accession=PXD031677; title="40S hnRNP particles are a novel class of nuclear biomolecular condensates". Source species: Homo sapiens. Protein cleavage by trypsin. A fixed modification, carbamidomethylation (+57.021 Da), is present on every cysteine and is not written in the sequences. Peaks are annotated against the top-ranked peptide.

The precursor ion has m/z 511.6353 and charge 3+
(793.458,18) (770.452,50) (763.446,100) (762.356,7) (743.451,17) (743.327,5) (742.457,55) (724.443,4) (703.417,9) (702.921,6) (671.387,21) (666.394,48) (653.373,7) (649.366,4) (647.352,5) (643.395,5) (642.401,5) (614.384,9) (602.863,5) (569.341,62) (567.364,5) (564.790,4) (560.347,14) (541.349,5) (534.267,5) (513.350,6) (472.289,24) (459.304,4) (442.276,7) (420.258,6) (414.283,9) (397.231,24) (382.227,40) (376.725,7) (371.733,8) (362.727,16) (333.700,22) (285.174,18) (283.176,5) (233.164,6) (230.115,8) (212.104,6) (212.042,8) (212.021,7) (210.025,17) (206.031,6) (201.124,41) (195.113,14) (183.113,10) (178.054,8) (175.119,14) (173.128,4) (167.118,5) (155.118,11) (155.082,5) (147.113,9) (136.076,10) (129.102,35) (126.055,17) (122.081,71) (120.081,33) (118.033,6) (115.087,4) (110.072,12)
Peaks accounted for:
175.119 → y1 +R
472.289 → y4 +PTV
569.341 → y5 +P
285.174 → y5^2
666.394 → y6 +P
333.700 → y6^2
763.446 → y7 +P
382.227 → y7^2
602.863 → y11^2
702.921 → y13^2 +TV
230.115 → b3 +GAT
671.387 → b7
770.452 → b8 +V
649.366 → y6-NH3
643.395 → y12-H2O^2
212.104 → b3-H2O
653.373 → b7-H2O
376.725 → b8-H2O^2
742.457 → a8
167.118 → internal PP-CO
173.128 → internal TV-CO
183.113 → internal TV-H2O
195.113 → internal PP
201.124 → internal TV
442.276 → internal VTR(me2)G
703.417 → y13^2 isotope
Hits:
1. GATVTR(me2)GVPPPPTVR (confidence 0.85)
2. anything else (confidence 0.15)
PTMs: dimethylation on R6
Source protein: KH domain-containing, RNA-binding, signal transduction-associated protein 1 (KHDRBS1, Q07666)
Protein positions: 326-340
Species: Homo sapiens